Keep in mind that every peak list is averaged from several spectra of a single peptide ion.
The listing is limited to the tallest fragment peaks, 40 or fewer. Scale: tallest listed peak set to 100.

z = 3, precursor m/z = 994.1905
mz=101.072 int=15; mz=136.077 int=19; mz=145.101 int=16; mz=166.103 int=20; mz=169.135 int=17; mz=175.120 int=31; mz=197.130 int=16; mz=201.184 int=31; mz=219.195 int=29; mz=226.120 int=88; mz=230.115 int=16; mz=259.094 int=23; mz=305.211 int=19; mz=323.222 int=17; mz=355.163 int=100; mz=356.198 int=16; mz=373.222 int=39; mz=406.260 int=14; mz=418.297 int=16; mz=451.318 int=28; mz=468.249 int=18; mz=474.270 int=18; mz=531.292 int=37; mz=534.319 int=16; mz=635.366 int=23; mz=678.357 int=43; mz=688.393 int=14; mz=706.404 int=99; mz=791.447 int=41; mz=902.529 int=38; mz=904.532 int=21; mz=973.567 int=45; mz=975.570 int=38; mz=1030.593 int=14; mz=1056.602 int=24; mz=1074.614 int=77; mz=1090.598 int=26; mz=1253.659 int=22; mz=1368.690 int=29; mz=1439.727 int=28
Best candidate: [iTRAQ8plex]-TQTAPVATPQELADYDAIIFGTPTR
Confidence: 99%
PTMs: an iTRAQ 8-plex tag on the N-terminus
Theoretical neutral mass: 2979.5496 Da
Intensity explained: 84%
Backbone bonds with an ion: 19 of 24
Protein: NAD(P)H dehydrogenase (quinone) (wrbA, P0A8G6)
Residues: 55-79
Protein's organism: Escherichia coli
Annotation:
  101.072 imm Q
  136.077 imm Y
  169.135 PV-CO internal
  175.120 y1
  197.130 PV internal
  226.120 PQ internal
  230.115 QT internal
  305.211 tag ion
  355.163 PQE internal
  356.198 y3-NH3
  373.222 y3
  406.260 b1
  468.249 PQEL internal
  474.270 y4
  531.292 y5
  534.319 b2
  635.366 b3
  678.357 y6
  688.393 b4-H2O
  706.404 b4
  791.447 y7
  902.529 b6
  904.532 y8
  973.567 b7
  975.570 y9
  1056.602 b8-H2O
  1074.614 b8
  1090.598 y10
  1253.659 y11
  1368.690 y12
  1439.727 y13

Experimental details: Source organism: Escherichia coli. Fragmentation type: HCD.